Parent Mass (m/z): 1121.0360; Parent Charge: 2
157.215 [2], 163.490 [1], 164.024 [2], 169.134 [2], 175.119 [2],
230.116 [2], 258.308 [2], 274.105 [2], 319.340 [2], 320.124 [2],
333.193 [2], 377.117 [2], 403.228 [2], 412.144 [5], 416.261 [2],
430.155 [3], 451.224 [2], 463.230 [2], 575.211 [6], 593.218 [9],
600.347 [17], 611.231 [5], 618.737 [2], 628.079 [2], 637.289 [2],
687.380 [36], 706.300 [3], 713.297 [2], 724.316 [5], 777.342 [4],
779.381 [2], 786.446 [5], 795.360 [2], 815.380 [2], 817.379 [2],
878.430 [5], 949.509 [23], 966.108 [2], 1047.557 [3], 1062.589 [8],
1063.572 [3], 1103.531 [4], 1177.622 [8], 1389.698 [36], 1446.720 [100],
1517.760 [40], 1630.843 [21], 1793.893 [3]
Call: SADSSYLAGPDDIYVSPSQIR
Assignment confidence: very high, 99%
PTMs: none
Precursor error: -1.0 ppm
Bond coverage: 14 of 20
Source protein: Transcription termination factor Rho (rho, Q9HTV1)
Organism: Pseudomonas aeruginosa
Measured neutral mass: 2240.057 Da
Identified fragments: 175.119 y1, 274.105 b3, 416.261 y3, 430.155 b5-H2O, 593.218 b6-H2O, 600.347 y5, 611.231 b6, 687.380 y6, 706.300 b7-H2O, 724.316 b7, 777.342 b8-H2O, 786.446 y7, 949.509 y8, 1062.589 y9, 1177.622 y10, 1389.698 y12, 1446.720 y13, 1517.760 y14, 1630.843 y15, 1793.893 y16

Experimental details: The sample derives from Pseudomonas aeruginosa BWHPSA046. Sample conditions: strain: PAO1; material: total cell lysate; extract: streptavidin enrichment of desthiobiotin-clicked proteins. The peptides come from proteins digested with trypsin. The experiment used Q Exactive Plus as its mass spectrometer. The software merged each recognised isotope cluster into one peak at charge 1.